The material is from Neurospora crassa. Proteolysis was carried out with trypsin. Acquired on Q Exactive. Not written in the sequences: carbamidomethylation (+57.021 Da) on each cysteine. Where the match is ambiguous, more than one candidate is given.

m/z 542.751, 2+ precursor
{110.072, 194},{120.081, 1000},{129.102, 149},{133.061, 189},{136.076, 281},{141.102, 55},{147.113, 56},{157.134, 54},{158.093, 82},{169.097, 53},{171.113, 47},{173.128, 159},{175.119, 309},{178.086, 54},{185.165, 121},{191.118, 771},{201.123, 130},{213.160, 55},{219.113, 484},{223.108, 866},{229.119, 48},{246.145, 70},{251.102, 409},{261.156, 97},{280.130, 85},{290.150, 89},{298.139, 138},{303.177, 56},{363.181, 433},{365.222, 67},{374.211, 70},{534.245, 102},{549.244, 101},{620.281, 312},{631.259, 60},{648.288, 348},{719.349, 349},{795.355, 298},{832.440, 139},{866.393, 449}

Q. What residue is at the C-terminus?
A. That is arginine (R).

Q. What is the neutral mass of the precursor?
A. A neutral mass of 1083.487 Da follows from (m/z − 1.00728) × 2.

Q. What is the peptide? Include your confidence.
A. AFAFNCAQR (0.99)

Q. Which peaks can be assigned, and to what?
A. 175.12 is y1 | 303.18 is y2 | 374.21 is y3 | 534.25 is y4 | 648.29 is y5 | 795.36 is y6 | 866.39 is y7 | 219.11 is b2 | 290.15 is b3 | 158.09 is y1-NH3 | 631.26 is y5-NH3 | 191.12 is a2 | 120.08 is imm(F)